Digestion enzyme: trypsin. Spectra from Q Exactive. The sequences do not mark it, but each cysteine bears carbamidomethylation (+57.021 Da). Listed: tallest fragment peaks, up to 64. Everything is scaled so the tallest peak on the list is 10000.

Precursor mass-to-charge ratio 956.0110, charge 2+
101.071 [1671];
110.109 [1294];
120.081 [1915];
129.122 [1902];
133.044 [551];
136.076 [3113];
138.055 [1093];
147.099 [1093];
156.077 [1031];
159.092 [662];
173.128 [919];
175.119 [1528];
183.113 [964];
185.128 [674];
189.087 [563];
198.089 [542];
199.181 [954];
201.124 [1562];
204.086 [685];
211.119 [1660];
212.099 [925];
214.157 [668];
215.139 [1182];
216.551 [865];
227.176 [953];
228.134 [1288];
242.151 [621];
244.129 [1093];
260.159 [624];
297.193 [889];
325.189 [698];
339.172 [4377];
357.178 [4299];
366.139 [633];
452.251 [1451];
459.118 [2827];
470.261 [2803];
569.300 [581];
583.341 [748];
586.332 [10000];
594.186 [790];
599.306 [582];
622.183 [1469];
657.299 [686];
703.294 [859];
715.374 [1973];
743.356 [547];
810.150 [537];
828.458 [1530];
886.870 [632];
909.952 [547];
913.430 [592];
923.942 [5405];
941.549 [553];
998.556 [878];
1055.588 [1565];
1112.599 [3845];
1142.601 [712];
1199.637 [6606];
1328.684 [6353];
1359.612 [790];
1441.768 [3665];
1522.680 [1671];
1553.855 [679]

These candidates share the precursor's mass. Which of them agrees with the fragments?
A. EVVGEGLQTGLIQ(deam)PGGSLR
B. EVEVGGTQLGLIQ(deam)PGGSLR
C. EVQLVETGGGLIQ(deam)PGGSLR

C, peptide EVQLVETGGGLIQ(deam)PGGSLR. Ion types: b and y; matched: 6 for A, 7 for B and 11 for C.

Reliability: 99%
Annotation: 101.071 imm Q, 175.119 y1, 201.124 a2, 228.134 int GGL, 357.178 b3, 452.251 b4-H2O, 470.261 b4, 569.300 y6-NH3, 586.332 y6, 715.374 y7, 828.458 y8, 941.549 y9, 998.556 y10, 1055.588 y11, 1112.599 y12, 1441.768 y15